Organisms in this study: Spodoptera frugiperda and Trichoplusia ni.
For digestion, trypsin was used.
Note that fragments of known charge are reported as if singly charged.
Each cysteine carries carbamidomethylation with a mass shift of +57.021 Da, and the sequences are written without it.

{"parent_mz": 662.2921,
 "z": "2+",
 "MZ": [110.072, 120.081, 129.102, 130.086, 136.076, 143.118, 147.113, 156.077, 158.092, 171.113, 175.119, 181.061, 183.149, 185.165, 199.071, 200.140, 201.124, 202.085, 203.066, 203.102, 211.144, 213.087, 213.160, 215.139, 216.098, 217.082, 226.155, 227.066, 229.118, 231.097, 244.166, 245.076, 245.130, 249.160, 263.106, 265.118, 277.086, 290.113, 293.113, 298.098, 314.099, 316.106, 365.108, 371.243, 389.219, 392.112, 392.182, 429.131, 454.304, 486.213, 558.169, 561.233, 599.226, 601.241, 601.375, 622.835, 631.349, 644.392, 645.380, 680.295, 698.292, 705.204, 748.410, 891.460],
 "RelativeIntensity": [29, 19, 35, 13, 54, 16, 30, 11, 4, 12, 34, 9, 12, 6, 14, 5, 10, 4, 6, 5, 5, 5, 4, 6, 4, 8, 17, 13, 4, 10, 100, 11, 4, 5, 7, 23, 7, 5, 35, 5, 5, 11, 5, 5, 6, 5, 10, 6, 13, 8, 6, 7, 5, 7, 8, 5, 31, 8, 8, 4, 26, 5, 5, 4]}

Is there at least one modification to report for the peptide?
Yes: oxidation on M6.

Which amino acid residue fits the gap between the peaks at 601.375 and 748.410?
Subtraction gives 147.035, which matches the residue mass of methionine (M) with oxidation (147.035).

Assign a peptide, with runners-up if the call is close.
EDSDEM[+15.9949]FPIPK
Confidence: near certain
Alternative assignments: n/a

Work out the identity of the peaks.
120.081 [imm(F)], 129.102 [y1-H2O+], 130.086 [y1-NH3+], 147.113 [y1+], 217.082 [a2+], 226.155 [y2-H2O+], 227.066 [b2-H2O+], 244.166 [y2+], 245.076 [b2+], 314.099 [b3-H2O+], 392.112 [internal-DEM[+15.9949]], 429.131 [b4-H2O+], 454.304 [y4+], 558.169 [b5-H2O+], 601.375 [y5+], 705.204 [b6-H2O+], 748.410 [y6+]

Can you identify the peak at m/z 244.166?
The peak at m/z 244.166 belongs to y2+, i.e. the last 2 residues (PK), charge 1+.